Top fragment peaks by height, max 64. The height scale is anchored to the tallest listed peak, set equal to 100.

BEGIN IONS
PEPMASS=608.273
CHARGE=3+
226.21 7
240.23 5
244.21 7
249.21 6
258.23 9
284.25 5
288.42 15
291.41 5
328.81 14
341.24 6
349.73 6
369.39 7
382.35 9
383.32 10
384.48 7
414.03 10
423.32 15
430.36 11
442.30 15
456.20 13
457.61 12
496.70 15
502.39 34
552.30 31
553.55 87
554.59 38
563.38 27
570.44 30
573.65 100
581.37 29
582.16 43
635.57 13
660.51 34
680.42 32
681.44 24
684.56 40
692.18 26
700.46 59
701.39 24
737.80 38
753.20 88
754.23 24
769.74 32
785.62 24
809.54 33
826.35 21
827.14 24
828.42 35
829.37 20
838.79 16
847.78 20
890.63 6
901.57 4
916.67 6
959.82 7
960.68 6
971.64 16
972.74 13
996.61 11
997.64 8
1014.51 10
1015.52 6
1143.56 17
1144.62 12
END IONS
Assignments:
753.20  y11^2
700.46  b6
684.56  y10^2
828.42  b7
502.39  y11^3
809.54  y6
680.42  y5
552.30  y4
570.44  y13^3
563.38  b9-H2O^2
701.39  b6 isotope
826.35  y12^2
829.37  b7 isotope
1143.56  b9
838.79  b13^2
423.32  y3
456.20  b4
1144.62  b9 isotope
1014.51  b8
258.23  y2-H2O
1015.52  b8 isotope
Sequence: [Carbamidomethyl]-GGFHEDQWEKEFEK
Confidence: 70%

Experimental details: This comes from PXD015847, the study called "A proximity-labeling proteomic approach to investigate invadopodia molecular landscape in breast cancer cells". The specimen is from Homo sapiens. Digestion protease: trypsin. Note that the instrument was LTQ Orbitrap Velos. Low-resolution MS/MS; allow 0.5 m/z on fragment masses.